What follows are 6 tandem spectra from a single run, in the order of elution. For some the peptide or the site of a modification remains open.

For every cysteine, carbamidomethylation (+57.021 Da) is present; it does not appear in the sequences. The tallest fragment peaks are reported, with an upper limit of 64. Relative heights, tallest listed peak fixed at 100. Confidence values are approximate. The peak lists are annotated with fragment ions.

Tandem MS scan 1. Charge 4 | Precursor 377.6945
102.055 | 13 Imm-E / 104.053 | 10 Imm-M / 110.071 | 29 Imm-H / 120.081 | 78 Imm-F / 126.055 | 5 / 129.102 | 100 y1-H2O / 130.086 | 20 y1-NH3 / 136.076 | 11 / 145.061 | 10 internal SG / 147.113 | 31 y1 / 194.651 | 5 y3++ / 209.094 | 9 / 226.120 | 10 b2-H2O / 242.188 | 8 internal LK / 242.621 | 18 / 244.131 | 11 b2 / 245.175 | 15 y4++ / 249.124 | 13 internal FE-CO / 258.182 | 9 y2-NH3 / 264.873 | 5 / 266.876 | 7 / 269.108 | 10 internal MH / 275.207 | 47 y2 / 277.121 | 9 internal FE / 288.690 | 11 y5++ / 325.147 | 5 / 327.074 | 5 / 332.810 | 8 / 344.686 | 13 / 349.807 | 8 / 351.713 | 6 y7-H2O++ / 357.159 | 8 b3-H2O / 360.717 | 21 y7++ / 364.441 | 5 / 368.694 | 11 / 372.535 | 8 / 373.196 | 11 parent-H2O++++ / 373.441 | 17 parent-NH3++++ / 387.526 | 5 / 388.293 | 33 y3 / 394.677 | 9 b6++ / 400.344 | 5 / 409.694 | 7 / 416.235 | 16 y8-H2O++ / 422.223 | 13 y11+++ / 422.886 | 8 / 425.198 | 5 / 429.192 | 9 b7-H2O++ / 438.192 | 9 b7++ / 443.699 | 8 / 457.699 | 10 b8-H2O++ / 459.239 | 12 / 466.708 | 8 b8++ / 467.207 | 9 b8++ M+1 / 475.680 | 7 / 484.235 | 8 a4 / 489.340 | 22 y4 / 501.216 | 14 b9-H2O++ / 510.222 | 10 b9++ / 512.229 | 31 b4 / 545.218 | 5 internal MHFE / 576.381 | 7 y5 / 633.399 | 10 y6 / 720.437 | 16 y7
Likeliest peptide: DKMHFESGSTLKK (high)
Precursor error: -0.8 ppm; Bond coverage: 9 of 12; Measured neutral mass: 1506.749 Da

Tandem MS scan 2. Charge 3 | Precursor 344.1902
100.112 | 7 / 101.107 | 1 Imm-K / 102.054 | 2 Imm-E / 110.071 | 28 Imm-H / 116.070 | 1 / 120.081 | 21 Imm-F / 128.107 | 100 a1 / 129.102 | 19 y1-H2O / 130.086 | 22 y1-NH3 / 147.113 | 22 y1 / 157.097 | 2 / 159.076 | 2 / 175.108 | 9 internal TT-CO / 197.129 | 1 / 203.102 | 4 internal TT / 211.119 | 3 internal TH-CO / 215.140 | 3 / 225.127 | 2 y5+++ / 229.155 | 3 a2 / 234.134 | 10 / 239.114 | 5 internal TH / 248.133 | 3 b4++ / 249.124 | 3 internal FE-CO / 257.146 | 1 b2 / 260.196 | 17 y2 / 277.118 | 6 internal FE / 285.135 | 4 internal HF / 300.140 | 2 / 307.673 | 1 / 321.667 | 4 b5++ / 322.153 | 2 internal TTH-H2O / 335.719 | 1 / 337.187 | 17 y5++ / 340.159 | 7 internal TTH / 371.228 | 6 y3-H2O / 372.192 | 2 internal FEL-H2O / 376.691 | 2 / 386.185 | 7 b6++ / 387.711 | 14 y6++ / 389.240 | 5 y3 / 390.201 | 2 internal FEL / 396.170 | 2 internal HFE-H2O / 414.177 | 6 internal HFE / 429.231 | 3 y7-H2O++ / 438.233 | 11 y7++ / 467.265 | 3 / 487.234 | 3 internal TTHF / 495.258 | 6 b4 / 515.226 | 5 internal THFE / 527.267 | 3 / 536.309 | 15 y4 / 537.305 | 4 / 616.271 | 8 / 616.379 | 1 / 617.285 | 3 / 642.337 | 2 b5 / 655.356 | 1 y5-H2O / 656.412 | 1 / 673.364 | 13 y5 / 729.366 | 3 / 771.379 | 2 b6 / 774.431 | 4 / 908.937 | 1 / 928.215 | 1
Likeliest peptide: [+42.0106]-ITTHFELK (high)
Precursor error: -0.7 ppm; Bond coverage: 7 of 7; Measured neutral mass: 1029.549 Da

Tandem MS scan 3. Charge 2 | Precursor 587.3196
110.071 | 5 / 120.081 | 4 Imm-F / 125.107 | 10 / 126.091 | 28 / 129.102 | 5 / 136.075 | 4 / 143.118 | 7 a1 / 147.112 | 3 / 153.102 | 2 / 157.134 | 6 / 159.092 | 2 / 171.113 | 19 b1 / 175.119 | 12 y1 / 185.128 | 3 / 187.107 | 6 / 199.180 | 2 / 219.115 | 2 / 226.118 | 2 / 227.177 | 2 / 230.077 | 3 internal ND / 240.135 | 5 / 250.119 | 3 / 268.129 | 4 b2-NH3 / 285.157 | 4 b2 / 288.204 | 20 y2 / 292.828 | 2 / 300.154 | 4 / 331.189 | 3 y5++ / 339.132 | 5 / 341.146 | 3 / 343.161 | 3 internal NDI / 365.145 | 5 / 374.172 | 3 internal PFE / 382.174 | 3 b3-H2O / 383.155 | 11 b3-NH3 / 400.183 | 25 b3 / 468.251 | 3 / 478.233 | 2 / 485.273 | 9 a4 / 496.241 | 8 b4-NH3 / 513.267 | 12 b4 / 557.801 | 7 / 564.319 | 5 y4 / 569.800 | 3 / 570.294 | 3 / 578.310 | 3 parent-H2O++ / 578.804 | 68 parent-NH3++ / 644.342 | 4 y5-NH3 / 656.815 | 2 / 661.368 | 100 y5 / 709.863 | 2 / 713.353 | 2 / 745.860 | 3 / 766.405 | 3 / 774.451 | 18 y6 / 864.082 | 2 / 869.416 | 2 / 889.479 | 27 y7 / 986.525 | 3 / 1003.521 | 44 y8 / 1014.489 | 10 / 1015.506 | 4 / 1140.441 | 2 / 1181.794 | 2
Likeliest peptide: [+42.0106]-KNDIPFELR (high)
Precursor error: +4.8 ppm; Bond coverage: 7 of 8; Measured neutral mass: 1172.625 Da

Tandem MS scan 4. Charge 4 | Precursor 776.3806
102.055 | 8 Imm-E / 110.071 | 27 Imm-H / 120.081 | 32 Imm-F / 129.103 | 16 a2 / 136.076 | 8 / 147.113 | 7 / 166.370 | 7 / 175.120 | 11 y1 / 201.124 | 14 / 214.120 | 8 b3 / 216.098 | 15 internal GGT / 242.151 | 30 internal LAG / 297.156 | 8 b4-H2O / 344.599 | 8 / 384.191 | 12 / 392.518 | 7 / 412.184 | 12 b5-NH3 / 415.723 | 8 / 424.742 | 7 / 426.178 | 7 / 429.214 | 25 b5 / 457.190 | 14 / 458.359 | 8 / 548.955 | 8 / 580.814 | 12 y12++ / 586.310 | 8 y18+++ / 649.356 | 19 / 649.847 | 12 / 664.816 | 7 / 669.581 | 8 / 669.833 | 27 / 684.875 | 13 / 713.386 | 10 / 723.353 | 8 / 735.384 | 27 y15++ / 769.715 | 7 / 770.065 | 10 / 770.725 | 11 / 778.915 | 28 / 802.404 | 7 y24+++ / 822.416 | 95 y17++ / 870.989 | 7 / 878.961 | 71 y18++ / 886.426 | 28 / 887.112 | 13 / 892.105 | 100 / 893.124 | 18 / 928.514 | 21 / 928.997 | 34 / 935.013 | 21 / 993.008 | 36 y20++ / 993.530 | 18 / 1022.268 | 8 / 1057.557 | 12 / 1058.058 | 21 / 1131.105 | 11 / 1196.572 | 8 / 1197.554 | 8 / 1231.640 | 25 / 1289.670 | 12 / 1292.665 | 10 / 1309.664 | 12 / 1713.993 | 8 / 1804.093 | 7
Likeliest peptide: VGGTNPNGGSFEEVLSSTAHASAQSLAGGSRR as its M+1 isotope (medium); alternatively VGGTNPN[+0.9840]GGSFEEVLSSTAHASAQSLAGGSRR (very low)
The extra dalton could be deamidation or an isotope peak.
Measured neutral mass: 3101.493 Da (M+1 peak)

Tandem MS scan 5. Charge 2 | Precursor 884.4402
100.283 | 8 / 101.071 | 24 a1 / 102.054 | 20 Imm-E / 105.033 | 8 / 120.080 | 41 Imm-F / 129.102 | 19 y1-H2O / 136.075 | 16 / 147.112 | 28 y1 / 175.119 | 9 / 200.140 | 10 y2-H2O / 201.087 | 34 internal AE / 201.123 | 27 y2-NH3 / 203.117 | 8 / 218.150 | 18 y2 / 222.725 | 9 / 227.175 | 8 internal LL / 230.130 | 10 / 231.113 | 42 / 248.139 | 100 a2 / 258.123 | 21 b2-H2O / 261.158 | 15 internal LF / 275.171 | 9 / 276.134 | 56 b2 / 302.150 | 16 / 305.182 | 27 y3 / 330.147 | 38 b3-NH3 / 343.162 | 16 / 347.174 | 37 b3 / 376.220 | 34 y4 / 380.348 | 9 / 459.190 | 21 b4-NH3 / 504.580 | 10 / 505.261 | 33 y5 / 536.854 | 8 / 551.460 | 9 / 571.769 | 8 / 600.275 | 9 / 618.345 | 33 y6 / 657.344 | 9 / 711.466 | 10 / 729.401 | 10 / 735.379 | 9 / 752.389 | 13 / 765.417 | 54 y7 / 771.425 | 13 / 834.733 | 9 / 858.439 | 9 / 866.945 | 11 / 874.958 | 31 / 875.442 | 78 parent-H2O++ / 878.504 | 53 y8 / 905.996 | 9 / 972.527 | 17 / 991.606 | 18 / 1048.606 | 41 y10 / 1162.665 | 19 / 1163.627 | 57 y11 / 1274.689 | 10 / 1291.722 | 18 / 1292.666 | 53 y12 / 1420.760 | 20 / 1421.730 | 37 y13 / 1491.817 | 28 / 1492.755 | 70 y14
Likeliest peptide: QFAEEN[+0.9840]GLLFLEASAK (high)
Precursor error: -3.9 ppm; Bond coverage: 13 of 15; Measured neutral mass: 1766.866 Da

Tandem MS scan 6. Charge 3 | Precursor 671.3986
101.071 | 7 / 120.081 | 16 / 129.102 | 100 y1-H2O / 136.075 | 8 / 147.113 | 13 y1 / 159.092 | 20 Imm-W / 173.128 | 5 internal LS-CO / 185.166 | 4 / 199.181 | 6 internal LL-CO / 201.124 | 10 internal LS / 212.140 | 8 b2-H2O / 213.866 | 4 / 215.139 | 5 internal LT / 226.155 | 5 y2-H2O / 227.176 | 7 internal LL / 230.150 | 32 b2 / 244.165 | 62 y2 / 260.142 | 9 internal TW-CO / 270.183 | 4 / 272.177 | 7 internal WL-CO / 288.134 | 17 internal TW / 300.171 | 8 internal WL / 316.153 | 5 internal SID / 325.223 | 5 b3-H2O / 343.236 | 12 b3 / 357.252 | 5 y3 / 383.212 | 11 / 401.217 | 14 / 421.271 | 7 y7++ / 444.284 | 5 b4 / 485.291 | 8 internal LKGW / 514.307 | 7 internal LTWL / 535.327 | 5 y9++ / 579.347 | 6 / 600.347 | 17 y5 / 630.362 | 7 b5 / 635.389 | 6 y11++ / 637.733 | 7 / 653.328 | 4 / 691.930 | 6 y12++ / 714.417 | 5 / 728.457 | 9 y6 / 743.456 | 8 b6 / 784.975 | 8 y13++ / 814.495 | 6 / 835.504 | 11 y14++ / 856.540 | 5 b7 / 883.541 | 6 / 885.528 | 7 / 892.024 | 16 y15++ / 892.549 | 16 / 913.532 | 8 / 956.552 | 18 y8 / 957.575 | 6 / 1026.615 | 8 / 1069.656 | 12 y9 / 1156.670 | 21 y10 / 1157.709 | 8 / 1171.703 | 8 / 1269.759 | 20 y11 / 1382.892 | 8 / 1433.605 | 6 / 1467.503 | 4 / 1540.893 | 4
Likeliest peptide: TKLTWLLSIDLKGWLPK (fairly high)
Precursor error: -6.5 ppm; Bond coverage: 14 of 16; Measured neutral mass: 2011.174 Da

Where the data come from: The biological material was derived from Homo sapiens. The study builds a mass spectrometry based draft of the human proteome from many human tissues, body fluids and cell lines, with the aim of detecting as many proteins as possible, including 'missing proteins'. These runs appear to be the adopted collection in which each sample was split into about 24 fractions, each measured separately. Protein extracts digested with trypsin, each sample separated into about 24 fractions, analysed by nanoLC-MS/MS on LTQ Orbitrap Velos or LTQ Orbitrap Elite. Digested with trypsin. The spectra were recorded with HCD fragmentation.